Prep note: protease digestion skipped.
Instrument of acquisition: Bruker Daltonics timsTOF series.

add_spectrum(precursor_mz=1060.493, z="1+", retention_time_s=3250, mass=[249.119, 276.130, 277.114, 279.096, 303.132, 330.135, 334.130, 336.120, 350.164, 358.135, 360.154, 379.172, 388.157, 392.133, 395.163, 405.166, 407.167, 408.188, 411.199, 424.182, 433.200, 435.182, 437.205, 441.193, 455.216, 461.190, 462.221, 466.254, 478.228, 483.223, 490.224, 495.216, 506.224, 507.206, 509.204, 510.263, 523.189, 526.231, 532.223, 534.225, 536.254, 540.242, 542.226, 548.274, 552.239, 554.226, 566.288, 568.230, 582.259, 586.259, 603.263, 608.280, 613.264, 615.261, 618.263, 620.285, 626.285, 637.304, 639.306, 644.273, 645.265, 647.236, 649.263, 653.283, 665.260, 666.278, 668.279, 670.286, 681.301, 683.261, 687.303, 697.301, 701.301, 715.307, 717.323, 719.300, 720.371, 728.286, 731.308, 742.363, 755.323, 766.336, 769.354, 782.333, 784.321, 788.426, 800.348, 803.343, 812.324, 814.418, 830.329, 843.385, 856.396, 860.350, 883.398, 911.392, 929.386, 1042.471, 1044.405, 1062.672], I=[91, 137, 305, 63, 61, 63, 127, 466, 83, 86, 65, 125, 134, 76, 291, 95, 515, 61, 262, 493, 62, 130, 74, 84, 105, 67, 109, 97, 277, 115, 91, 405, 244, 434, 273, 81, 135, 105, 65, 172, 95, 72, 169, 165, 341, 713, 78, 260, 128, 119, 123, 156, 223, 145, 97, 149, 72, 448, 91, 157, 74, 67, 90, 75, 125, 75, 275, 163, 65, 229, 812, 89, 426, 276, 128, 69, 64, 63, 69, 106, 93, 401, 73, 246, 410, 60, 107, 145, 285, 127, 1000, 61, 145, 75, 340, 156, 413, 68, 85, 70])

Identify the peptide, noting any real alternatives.
FEFAGYDVL - 99%

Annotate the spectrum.
249.119 (a2), 276.130 (int(FAG)), 277.114 (b2), 336.120 (int(GYD)), 405.166 (int(EFAG)), 424.182 (b3), 435.182 (int(GYDV)), 495.216 (b4), 534.225 (b5-H2O), 548.274 (y5-H2O), 552.239 (b5), 566.288 (y5), 637.304 (y6), 687.303 (a6), 697.301 (b6-H2O), 715.307 (b6), 812.324 (b7-H2O), 830.329 (b7), 911.392 (b8-H2O), 929.386 (b8), 1042.471 (prec-H2O)

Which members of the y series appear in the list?
y5 and y6.